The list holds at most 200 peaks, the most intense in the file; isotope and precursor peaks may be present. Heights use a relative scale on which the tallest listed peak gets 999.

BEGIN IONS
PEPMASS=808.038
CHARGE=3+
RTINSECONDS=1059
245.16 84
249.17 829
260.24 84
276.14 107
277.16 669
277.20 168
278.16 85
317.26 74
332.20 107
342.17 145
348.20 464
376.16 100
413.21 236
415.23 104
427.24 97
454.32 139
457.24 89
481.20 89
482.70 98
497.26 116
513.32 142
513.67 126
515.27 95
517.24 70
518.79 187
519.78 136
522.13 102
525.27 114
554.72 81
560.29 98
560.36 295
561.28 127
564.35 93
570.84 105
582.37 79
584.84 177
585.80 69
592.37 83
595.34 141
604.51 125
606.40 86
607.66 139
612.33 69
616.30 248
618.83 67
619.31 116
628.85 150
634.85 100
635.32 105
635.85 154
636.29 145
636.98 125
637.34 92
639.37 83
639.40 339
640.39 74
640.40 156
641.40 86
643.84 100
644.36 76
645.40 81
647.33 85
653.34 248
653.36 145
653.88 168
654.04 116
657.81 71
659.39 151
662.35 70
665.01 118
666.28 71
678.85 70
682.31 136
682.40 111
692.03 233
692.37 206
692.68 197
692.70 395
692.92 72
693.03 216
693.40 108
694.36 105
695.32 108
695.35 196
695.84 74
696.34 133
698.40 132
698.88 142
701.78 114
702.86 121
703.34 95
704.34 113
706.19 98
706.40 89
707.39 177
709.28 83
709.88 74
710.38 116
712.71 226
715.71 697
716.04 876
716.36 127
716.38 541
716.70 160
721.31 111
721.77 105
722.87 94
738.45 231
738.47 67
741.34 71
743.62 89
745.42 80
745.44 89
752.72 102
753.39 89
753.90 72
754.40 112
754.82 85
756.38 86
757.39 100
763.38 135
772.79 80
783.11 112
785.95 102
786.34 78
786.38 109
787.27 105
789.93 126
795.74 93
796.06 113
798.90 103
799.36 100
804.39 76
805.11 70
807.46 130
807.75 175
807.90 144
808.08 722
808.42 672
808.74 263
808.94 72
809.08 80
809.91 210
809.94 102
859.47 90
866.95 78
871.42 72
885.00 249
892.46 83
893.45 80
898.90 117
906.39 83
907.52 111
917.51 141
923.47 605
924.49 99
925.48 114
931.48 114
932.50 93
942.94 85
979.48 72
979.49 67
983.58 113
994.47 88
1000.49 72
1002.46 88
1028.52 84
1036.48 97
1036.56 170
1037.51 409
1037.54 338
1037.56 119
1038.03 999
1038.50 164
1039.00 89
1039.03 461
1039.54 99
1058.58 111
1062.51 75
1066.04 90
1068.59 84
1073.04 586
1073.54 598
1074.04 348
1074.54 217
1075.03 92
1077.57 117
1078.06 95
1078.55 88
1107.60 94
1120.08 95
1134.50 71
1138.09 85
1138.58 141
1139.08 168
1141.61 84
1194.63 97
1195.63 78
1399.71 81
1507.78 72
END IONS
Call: FEAPDENISYDDTWVGQHGLK with an M+1 precursor
Conf.: 85%
Mods: none
Formula: C108H153N27O37
Bonds covered: 13 of 20
Protein match: Probable metabolite transport protein YBR241C (YBR241C, P38142)
Protein positions: 57-77
Precursor neutral mass: 2421.092 Da (M+1 peak)
Fragment matches:
249.17  a2
260.24  y2
277.16  b2
317.26  y3
348.20  b3
454.32  y4
560.36  b5
561.28  b5 M+1
570.84  y10^2
582.37  y5
639.40  y6
640.39  y6 M+1
698.88  b12^2
716.04  y19^3
738.45  y7
753.39  y13^2
786.34  b7-NH3
866.95  y15^2
931.48  y16^2
1037.51  y18^2
1073.04  y19^2

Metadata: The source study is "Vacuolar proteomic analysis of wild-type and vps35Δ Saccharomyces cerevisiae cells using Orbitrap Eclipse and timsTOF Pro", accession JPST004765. Biological source: Saccharomyces cerevisiae. Vacuoles isolated from stationary-phase yeast cells; label-free LC-MS/MS acquired on Orbitrap Eclipse and timsTOF Pro for cross-validation. Sample conditions: strain: BY4741; material: isolated vacuoles; genotype: wild type; time: stationary phase. Digested with trypsin. Fragments were measured at unit resolution, so match them within 0.5 m/z.